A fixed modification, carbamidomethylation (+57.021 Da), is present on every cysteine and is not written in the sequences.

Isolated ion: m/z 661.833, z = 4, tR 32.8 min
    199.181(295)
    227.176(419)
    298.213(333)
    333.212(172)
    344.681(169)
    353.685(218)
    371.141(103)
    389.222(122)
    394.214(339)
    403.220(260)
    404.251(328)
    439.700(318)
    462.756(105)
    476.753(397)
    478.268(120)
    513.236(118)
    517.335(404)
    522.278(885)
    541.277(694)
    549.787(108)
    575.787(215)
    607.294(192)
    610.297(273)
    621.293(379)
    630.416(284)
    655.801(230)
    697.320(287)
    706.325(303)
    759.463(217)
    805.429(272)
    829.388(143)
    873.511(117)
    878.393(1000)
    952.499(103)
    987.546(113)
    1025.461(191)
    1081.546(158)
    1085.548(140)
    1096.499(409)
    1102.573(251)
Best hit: REVHPSVFECSTLDNNEIIASVK, probability 99%
Modified residues: only the fixed ones | Formula: C113H182N32O39S | Bond coverage: 14 of 22 | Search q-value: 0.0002
Fragment matches: 522.278 = b4, 541.277 = b9++, 227.176 = II internal, 517.335 = y5, 476.753 = b8++, 621.293 = b10++, 394.214 = b7-H2O++, 298.213 = IIA internal, 404.251 = y4, 706.325 = b12-H2O++, 199.181 = II-CO internal, 630.416 = y6, 805.429 = b7, 403.220 = b7++, 1102.573 = y10, 655.801 = b11-H2O++, 353.685 = b6++, 759.463 = y7, 333.212 = y3, 344.681 = b6-H2O++, 1081.546 = b9, 829.388 = b14++, 1085.548 = y10-NH3, 873.511 = y8, 987.546 = y9, 952.499 = b8

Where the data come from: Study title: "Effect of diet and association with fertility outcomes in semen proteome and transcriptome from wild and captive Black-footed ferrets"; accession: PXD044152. In terms of species, the sample is from Mustela nigripes. The sample: material: semen (pooled by diet group); method: C18 nanoLC 60 min, Orbitrap Exploris 480, data-dependent acquisition. The digest was prepared with trypsin.